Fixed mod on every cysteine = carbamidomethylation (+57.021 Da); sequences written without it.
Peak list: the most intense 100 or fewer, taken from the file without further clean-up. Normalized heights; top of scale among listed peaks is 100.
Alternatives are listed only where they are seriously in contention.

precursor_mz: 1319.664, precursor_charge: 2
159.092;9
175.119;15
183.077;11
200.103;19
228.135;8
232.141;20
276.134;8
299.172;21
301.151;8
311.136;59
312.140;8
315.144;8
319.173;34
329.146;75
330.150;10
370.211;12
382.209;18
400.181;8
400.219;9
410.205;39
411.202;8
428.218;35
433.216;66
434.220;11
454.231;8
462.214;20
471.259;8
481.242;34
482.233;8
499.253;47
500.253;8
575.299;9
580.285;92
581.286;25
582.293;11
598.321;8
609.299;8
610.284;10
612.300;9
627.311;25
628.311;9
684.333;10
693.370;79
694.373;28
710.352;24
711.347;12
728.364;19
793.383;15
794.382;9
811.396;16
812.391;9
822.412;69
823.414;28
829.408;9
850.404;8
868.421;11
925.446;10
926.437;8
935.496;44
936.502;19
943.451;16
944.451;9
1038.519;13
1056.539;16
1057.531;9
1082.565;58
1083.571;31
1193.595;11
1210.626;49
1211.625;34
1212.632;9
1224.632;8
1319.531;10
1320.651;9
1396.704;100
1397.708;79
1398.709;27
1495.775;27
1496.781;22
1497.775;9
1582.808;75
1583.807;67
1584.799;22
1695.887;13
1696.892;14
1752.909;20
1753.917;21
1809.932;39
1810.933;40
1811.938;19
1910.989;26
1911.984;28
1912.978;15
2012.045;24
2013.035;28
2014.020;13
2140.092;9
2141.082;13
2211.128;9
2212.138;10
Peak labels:
y1 175.119
y2 232.141
y3 319.173
y4 433.216
y5 580.285
y6 693.370
y7 822.412
y8 935.496
y9 1082.565
y10 1210.626
y11 1396.704
y12 1495.775
y13 1582.808
y14 1695.887
y15 1752.909
y16 1809.932
y17 1910.989
y18 2012.045
y19 2140.092
y20 2211.128
b3 329.146
b4 428.218
b5 499.253
b6 627.311
b7 728.364
b8 829.408
b10 943.451
b11 1056.539
y10-NH3 1193.595
b2-H2O 183.077
b3-H2O 311.136
b4-H2O 410.205
b5-H2O 481.242
b6-H2O 609.299
b6-NH3 610.284
b7-H2O 710.352
b8-H2O 811.396
b9-H2O 868.421
b10-H2O 925.446
b11-H2O 1038.519
b13-H2O 1224.632
a3 301.151
a4 400.219
a5 471.259
int(AQ) 200.103
int(QV) 228.135
int(QF) 276.134
int(AQV) 299.172
int(WQ) 315.144
int(AQVA) 370.211
int(WQF) 462.214
int(WQFL) 575.299
imm(W) 159.092
b3-H2O M+1 312.140
b3 M+1 330.150
y4 M+1 434.220
b5 M+1 500.253
y5 M+1 581.286
y5 M+2 582.293
b6 M+1 628.311
y6 M+1 694.373
y7 M+1 823.414
y8 M+1 936.502
b10 M+1 944.451
y9 M+1 1083.571
y10 M+1 1211.625
y10 M+2 1212.632
y11 M+1 1397.708
y11 M+2 1398.709
y12 M+1 1496.781
y12 M+2 1497.775
y13 M+1 1583.807
y13 M+2 1584.799
y14 M+1 1696.892
y15 M+1 1753.917
y16 M+1 1810.933
y16 M+2 1811.938
y17 M+1 1911.984
y17 M+2 1912.978
y18 M+1 2013.035
y19 M+1 2141.082
y20 M+1 2212.138
Top candidate: EAQVAQTTGGLSVWQFLELFNSGR (confidence 0.99)
Mods: none
Formula: C118H180N32O37
Calculated mass: 2637.3187 Da
Matched intensity: 92%
Bond coverage: 21 of 23
Protein match: Differentially expressed in FDCP 6 homolog (DEF6, Q9H4E7)
Residues: 169-192
Species: Homo sapiens

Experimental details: Species sampled: Homo sapiens. Fragmentation by HCD.